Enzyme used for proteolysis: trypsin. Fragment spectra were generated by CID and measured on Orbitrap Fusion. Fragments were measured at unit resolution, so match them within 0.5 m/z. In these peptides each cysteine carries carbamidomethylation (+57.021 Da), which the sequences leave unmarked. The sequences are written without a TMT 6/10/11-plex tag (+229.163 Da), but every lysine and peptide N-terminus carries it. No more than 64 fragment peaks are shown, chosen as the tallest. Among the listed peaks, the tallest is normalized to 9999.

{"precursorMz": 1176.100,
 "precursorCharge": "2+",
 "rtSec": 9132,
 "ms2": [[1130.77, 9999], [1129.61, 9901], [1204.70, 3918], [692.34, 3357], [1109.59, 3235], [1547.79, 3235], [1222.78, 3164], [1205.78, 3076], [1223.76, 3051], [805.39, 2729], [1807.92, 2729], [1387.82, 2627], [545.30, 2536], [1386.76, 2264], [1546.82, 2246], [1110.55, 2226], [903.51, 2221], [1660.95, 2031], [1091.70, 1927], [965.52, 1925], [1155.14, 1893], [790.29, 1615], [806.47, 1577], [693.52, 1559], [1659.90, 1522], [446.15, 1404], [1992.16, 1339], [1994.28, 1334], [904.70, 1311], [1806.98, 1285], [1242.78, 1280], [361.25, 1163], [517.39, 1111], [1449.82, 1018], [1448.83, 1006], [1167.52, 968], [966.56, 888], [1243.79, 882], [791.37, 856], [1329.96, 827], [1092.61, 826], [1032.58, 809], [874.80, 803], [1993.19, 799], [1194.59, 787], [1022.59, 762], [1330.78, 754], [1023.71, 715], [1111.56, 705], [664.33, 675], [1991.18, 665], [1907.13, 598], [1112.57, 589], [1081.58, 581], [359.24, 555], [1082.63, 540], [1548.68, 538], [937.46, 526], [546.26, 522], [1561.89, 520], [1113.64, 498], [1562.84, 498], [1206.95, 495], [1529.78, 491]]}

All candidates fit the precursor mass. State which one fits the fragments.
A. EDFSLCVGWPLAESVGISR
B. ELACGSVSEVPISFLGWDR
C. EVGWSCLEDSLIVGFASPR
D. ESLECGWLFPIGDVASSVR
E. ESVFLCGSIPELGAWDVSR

E

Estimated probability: 99%
Explained peaks: 1129.61 [y10] | 1204.70 [b9-H2O] | 692.34 [b4] | 1109.59 [b8] | 1222.78 [b9] | 1205.78 [b9-H2O isotope] | 1223.76 [b9 isotope] | 805.39 [b5] | 545.30 [b3] | 1386.76 [y13] | 1546.82 [y14] | 1110.55 [b8 isotope] | 903.51 [y8] | 1091.70 [b8-H2O] | 965.52 [b6] | 790.29 [y7] | 806.47 [b5 isotope] | 693.52 [b4 isotope] | 1659.90 [y15] | 446.15 [b2] | 904.70 [y8 isotope] | 1806.98 [y16] | 1242.78 [y11] | 361.25 [y3] | 517.39 [a3] | 1449.82 [b11 isotope] | 1448.83 [b11] | 966.56 [b6 isotope] | 1243.79 [y11 isotope] | 791.37 [y7 isotope] | 1092.61 [b8-H2O isotope] | 1032.58 [y9] | 1194.59 [a9] | 1022.59 [b7] | 664.33 [a4] | 1991.18 [b16] | 1081.58 [a8] | 359.24 [b1] | 937.46 [a6] | 546.26 [b3 isotope] | 1561.89 [b12] | 1562.84 [b12 isotope] | 1529.78 [y14-NH3]